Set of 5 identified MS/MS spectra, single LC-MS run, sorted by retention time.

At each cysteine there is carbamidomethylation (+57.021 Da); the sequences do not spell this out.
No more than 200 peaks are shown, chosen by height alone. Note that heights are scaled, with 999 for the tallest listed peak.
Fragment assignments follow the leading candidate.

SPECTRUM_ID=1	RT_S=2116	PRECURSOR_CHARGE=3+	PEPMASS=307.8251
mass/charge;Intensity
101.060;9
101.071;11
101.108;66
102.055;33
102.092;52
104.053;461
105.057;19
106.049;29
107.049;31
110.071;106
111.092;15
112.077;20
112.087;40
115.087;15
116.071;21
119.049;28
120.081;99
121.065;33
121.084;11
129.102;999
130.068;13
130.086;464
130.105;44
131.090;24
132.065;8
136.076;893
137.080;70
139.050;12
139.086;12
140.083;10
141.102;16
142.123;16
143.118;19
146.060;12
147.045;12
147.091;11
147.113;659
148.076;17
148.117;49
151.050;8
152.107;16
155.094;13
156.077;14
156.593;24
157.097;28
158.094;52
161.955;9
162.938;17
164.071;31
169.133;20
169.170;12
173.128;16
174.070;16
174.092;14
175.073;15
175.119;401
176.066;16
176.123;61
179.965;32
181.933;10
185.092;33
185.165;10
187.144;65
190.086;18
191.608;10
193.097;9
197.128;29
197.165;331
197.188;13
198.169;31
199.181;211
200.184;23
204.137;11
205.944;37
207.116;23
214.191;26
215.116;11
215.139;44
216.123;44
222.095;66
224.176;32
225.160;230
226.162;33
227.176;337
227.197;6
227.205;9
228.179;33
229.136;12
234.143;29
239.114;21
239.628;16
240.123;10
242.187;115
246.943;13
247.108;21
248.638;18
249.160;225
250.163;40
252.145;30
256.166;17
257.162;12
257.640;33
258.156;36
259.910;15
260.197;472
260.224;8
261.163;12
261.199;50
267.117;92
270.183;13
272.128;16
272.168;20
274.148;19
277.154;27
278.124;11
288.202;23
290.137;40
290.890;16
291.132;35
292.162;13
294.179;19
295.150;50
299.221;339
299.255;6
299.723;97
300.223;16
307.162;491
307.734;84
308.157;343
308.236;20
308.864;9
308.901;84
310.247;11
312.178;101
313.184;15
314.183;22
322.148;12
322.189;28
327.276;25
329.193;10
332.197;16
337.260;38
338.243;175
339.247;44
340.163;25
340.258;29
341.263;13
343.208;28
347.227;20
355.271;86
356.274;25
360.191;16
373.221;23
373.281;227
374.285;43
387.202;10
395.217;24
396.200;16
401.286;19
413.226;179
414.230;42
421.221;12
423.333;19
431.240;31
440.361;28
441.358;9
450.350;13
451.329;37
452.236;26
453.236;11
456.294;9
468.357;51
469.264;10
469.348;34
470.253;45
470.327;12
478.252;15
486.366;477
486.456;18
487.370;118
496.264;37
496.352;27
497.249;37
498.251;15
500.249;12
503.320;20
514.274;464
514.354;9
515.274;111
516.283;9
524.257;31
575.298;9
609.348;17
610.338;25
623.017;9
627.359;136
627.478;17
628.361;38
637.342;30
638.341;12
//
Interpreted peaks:
175.12,y1
312.18,y2
156.59,y2^2
413.23,y3
207.12,y3^2
514.27,y4
257.64,y4^2
627.36,y5
314.18,y5^2
158.09,y1-NH3
295.15,y2-NH3
395.22,y3-H2O
396.20,y3-NH3
496.26,y4-H2O
497.25,y4-NH3
248.64,y4-H2O^2
609.35,y5-H2O
610.34,y5-NH3
387.20,y6-NH3^2
267.12,a2
340.16,TTH internal
104.05,immonium M
110.07,immonium H
112.09,immonium R-NH3
136.08,immonium Y
105.06,immonium M M+1
137.08,immonium Y M+1
176.12,y1 M+1
313.18,y2 M+1
414.23,y3 M+1
498.25,y4-NH3 M+1
515.27,y4 M+1
516.28,y4 M+2
628.36,y5 M+1
Proposed peptides:
1. MYLTTHR 0.99
Mass error: -0.4 ppm | Intensity explained: 27%

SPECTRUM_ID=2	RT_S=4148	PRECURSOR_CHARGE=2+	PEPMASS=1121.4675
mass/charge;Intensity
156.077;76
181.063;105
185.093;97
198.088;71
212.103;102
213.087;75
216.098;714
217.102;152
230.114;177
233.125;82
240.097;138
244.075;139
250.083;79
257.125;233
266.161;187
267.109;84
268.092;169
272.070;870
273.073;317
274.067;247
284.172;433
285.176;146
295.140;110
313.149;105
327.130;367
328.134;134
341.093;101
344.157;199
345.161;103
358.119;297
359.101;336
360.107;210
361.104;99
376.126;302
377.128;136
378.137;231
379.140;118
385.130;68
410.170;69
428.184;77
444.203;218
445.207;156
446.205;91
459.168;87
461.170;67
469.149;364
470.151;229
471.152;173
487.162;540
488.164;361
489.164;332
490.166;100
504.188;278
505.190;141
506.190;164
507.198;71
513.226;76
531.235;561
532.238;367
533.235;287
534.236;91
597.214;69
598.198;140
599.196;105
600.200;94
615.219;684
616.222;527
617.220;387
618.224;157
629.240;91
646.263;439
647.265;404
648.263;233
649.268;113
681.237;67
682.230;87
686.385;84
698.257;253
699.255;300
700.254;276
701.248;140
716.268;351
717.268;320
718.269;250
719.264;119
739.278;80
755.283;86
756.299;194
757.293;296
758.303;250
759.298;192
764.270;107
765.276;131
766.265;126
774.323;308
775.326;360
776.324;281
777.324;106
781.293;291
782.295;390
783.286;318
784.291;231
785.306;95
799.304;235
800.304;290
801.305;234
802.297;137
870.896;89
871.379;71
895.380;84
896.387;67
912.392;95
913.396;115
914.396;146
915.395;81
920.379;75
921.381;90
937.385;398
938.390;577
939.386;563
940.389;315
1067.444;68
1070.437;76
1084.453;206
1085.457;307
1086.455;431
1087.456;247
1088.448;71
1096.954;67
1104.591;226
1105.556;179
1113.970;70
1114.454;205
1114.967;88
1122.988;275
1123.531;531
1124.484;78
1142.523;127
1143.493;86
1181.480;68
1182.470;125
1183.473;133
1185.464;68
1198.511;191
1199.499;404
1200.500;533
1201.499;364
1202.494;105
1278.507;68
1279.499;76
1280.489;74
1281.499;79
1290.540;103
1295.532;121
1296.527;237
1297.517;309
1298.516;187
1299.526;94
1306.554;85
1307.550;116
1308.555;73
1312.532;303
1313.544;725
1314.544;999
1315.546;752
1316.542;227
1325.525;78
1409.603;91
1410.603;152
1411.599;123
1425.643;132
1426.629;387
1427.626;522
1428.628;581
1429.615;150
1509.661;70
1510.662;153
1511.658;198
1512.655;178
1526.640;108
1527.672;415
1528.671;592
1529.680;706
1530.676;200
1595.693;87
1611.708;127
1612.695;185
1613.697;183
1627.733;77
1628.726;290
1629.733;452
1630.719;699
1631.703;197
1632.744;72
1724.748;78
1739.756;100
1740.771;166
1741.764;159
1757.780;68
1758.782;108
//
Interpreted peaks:
284.17,y2
444.20,y3
531.24,y4
646.26,y5
774.32,y6
937.39,y7
1084.45,y8
1312.53,y10
1627.73,y13
272.07,b2
359.10,b3
487.16,b4
615.22,b5
716.27,b6
266.16,y2-H2O
513.23,y4-H2O
629.24,y5-NH3
757.29,y6-NH3
1181.48,y9-NH3
341.09,b3-H2O
469.15,b4-H2O
597.21,b5-H2O
598.20,b5-NH3
698.26,b6-H2O
799.30,b7-H2O
912.39,b8-H2O
244.08,a2
459.17,a4
344.16,SQQ internal
385.13,SCH internal
445.21,SQQT internal
504.19,CSQQ internal
273.07,b2 M+1
285.18,y2 M+1
345.16,SQQ internal M+1
470.15,b4-H2O M+1
488.16,b4 M+1
505.19,CSQQ internal M+1
532.24,y4 M+1
599.20,b5-NH3 M+1
616.22,b5 M+1
617.22,b5 M+2
618.22,b5 M+3
717.27,b6 M+1
718.27,b6 M+2
Proposed peptides:
1. (pyro)-QCSQQTTLNNFYQDSCHK 0.99
Mass error: -0.5 ppm | Intensity explained: 28%

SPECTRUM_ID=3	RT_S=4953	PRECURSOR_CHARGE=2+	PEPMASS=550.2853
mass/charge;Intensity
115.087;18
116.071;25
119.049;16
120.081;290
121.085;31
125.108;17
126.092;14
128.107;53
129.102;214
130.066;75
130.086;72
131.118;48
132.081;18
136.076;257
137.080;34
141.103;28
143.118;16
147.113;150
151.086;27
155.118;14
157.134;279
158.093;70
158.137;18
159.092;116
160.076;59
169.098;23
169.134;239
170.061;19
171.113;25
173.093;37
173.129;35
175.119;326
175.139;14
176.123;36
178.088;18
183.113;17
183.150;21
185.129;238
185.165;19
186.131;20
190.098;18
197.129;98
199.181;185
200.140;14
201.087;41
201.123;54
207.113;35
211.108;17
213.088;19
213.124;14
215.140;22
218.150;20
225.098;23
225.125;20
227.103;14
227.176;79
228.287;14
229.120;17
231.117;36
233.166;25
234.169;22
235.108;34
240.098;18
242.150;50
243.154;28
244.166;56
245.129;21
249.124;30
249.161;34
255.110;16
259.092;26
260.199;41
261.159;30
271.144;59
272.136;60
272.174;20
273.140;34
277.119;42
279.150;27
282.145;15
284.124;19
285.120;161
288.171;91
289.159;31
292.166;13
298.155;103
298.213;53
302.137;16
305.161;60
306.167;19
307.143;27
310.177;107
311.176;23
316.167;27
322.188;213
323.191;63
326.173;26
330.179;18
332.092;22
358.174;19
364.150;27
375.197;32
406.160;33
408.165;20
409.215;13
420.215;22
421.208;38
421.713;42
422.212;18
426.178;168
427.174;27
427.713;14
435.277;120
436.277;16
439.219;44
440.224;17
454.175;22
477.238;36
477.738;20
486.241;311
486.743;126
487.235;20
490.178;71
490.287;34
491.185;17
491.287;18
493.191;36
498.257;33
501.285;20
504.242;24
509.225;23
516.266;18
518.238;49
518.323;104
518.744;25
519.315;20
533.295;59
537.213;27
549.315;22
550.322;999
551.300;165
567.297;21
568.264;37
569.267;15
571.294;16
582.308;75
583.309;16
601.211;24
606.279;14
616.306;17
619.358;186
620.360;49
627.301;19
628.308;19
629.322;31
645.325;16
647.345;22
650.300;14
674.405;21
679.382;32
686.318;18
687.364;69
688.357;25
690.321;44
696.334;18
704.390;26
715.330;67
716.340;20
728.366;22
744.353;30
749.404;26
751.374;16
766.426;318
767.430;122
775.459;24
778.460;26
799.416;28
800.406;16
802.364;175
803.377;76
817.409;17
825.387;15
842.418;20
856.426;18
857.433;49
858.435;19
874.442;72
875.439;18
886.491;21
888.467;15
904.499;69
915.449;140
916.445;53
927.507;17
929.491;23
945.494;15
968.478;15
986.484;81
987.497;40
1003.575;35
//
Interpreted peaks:
147.11,y1
310.18,y2
439.22,y3
568.26,y4
715.33,y5
802.36,y6
915.45,y7
986.48,y8
185.13,b2
298.21,b3
129.10,y1-H2O
130.09,y1-NH3
292.17,y2-H2O
421.21,y3-H2O
968.48,y8-H2O
157.13,a2
364.15,SFE internal
406.16,FEE internal
477.24,LSFE internal
493.19,SFEE internal
120.08,immonium F
136.08,immonium Y
121.09,immonium F M+1
137.08,immonium Y M+1
158.14,a2 M+1
186.13,b2 M+1
422.21,y3-H2O M+1
440.22,y3 M+1
569.27,y4 M+1
916.45,y7 M+1
Proposed peptides:
1. LALSFEEYK 0.99
Mass error: -3.3 ppm | Intensity explained: 24% | Protein: DNA replication licensing factor MCM6 (A0A8R2MAK1) | Protein positions: 700-708
Probable co-eluting peptide: LIALWENNK/2 at m/z 550.81, with b2 227.18, y3 375.20, y4 504.24, y5 690.32, y7 874.44

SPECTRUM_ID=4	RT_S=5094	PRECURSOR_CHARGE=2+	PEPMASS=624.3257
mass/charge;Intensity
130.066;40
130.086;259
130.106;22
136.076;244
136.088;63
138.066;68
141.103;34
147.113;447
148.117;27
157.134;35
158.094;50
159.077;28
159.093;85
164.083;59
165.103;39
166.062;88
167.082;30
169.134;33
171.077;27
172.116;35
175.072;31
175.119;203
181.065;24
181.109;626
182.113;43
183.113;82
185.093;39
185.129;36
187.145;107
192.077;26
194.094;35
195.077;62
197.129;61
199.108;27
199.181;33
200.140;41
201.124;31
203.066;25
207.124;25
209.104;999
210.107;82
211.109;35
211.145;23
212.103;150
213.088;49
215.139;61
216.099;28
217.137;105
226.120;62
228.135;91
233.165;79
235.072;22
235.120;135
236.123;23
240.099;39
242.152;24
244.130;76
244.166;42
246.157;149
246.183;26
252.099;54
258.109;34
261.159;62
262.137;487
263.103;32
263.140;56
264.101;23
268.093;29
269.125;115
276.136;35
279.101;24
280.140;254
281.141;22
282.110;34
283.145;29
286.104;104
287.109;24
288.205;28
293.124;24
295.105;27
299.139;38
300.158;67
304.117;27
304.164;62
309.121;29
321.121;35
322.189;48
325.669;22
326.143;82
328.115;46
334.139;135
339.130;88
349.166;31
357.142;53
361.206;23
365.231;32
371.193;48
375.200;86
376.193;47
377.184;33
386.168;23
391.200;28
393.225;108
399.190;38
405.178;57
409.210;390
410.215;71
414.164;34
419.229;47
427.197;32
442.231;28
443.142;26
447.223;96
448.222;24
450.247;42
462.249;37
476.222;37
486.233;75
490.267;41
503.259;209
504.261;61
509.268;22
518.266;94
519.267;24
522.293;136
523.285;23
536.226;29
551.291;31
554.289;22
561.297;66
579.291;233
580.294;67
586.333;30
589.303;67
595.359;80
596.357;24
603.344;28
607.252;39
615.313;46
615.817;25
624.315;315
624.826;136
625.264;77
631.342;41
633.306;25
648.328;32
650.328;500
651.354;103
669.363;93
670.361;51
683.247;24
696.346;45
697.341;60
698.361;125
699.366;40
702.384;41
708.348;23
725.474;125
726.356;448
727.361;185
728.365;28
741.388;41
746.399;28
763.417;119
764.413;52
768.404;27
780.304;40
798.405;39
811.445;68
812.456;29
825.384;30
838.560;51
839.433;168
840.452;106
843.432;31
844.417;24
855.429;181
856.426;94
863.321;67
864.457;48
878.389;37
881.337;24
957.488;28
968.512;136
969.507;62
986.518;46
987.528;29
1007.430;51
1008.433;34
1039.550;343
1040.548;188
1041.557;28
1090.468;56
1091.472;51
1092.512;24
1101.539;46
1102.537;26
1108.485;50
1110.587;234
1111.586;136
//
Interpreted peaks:
147.11,y1
262.14,y2
409.21,y3
522.29,y4
669.36,y5
798.41,y6
855.43,y7
968.51,y8
1039.55,y9
1110.59,y10
209.10,b2
280.14,b3
393.23,b4
450.25,b5
579.29,b6
726.36,b7
986.52,b9
1101.54,b10
130.09,y1-NH3
244.13,y2-H2O
391.20,y3-H2O
651.35,y5-H2O
708.35,b7-H2O
181.11,a2
365.23,a4
551.29,a6
698.36,a7
157.13,AL-CO internal
185.13,AL internal
233.17,FI-CO internal
242.15,ALG internal
261.16,FI internal
263.10,FD internal
300.16,LGE internal
334.14,GEF internal
371.19,ALGE internal
447.22,LGEF internal
148.12,y1 M+1
182.11,a2 M+1
210.11,b2 M+1
263.14,y2 M+1
281.14,b3 M+1
410.22,y3 M+1
580.29,b6 M+1
670.36,y5 M+1
699.37,a7 M+1
727.36,b7 M+1
728.37,b7 M+2
856.43,y7 M+1
969.51,y8 M+1
987.53,b9 M+1
1040.55,y9 M+1
1041.56,y9 M+2
1102.54,b10 M+1
1111.59,y10 M+1
Proposed peptides:
1. HAALGEFIFDK 0.99
Mass error: +1.8 ppm | Intensity explained: 49%

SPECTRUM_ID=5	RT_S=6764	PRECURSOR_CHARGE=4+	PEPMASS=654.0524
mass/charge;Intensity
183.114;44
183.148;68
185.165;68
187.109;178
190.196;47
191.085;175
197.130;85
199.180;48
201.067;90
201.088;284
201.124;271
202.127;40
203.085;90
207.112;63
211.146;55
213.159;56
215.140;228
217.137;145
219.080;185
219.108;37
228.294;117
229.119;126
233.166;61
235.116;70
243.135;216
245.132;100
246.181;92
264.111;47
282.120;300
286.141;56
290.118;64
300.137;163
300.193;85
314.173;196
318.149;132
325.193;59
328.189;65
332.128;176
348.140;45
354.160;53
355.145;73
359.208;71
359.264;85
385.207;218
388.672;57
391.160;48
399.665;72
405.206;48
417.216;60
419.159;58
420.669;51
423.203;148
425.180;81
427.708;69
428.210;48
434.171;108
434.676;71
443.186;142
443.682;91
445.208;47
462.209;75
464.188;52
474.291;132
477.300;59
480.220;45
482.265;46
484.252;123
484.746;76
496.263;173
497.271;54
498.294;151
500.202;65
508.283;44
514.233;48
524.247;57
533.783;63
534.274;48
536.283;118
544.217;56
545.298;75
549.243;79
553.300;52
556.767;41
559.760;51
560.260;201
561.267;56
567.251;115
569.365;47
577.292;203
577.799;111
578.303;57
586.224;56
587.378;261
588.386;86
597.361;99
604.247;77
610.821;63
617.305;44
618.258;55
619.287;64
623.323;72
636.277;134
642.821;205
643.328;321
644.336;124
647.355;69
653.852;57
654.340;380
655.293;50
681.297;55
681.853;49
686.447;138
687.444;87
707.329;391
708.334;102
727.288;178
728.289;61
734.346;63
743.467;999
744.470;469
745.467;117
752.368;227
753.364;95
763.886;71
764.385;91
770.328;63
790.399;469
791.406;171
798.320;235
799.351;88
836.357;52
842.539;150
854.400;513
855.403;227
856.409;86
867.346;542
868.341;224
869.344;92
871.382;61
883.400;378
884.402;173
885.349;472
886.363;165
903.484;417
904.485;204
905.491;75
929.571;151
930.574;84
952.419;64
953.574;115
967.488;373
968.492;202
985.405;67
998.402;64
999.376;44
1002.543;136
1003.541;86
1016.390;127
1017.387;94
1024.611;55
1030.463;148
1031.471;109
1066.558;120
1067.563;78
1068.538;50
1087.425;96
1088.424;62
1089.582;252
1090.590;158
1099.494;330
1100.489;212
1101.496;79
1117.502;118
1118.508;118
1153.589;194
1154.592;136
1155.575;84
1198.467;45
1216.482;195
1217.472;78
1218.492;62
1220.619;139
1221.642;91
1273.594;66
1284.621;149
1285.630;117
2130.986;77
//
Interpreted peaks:
423.20,y3
560.26,y4
707.33,y5
854.40,y6
427.71,y6^2
967.49,y7
484.25,y7^2
1066.56,y8
533.78,y8^2
1153.59,y9
577.29,y9^2
385.21,y9^3
1284.62,y10
642.82,y10^2
763.89,y12^2
282.12,b3
480.22,b5
567.25,b6
727.29,b7
798.32,b8
399.67,b8^2
885.35,b9
443.19,b9^2
1016.39,b10
1087.43,b11
544.22,b11^2
1216.48,b12
496.26,y4-CH4SO
903.48,y7-CH4SO
1089.58,y9-CH4SO
545.30,y9-CH4SO^2
610.82,y10-CH4SO^2
790.40,y13-H2O^2
264.11,b3-H2O
462.21,b5-H2O
549.24,b6-H2O
355.15,b7-H2O^2
867.35,b9-H2O
434.17,b9-H2O^2
998.40,b10-H2O
1198.47,b12-H2O
871.38,b17-H2O^2
770.33,a8
286.14,PTS internal
290.12,ASM internal
300.14,MSV-H2O internal
300.19,SVL internal
314.17,AEI internal
318.15,MSV internal
332.13,MAE internal
419.16,SMAE internal
428.21,y6^2 M+1
434.68,b9-H2O^2 M+1
497.27,y4-CH4SO M+1
561.27,y4 M+1
577.80,y9^2 M+1
578.30,y9^2 M+2
643.33,y10^2 M+1
708.33,y5 M+1
728.29,b7 M+1
764.39,y12^2 M+1
855.40,y6 M+1
856.41,y6 M+2
904.49,y7-CH4SO M+1
905.49,y7-CH4SO M+2
968.49,y7 M+1
1017.39,b10 M+1
1067.56,y8 M+1
1088.42,b11 M+1
1090.59,y9-CH4SO M+1
1154.59,y9 M+1
1285.63,y10 M+1
Proposed peptides:
1. SGHPTSCASMAEIMSVLFFHTM(ox)R 0.90
Mass error: +6.1 ppm | Intensity explained: 46% | Protein: transketolase (692848, Q2F645) | Protein positions: 32-54

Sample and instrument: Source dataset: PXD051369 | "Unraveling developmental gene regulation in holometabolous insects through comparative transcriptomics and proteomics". Sample: Bombyx mori. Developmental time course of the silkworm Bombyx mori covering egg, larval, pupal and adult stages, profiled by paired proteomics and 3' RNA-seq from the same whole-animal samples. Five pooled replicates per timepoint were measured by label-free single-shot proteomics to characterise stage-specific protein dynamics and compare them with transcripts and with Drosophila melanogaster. Sample details: material: whole animal; time: egg, freshly laid (white); stage: egg. enzyme=trypsin. Run on Orbitrap Exploris 480, fragmented with HCD.